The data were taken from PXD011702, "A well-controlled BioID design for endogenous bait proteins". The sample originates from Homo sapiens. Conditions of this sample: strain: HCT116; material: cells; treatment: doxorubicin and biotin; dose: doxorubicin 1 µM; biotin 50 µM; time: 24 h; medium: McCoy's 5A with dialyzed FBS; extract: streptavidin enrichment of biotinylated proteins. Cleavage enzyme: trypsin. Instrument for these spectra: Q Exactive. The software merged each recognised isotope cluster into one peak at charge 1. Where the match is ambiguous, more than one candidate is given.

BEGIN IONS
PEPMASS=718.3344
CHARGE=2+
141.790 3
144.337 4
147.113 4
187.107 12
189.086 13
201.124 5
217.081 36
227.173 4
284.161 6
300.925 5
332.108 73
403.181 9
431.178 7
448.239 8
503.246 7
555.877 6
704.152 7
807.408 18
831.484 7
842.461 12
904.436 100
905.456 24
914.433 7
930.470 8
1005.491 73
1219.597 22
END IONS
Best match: SEDVTPMEVTAEK 99%
Calculated monoisotopic mass: 1434.6548 Da
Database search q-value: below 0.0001
Protein match: Nuclear factor of activated T-cells 5 (NFAT5, O94916)
Stretches of unproven order: S1-E2, P6-V9, T10-E12
Peak assignments:
ion	m/z
y1	147.113
a2	189.086
int. VT	201.124
b2	217.081
b3	332.108
a4	403.181
b4	431.178
y4	448.239
y9(2+)	503.246
y8	904.436
y9	1005.491
y11	1219.597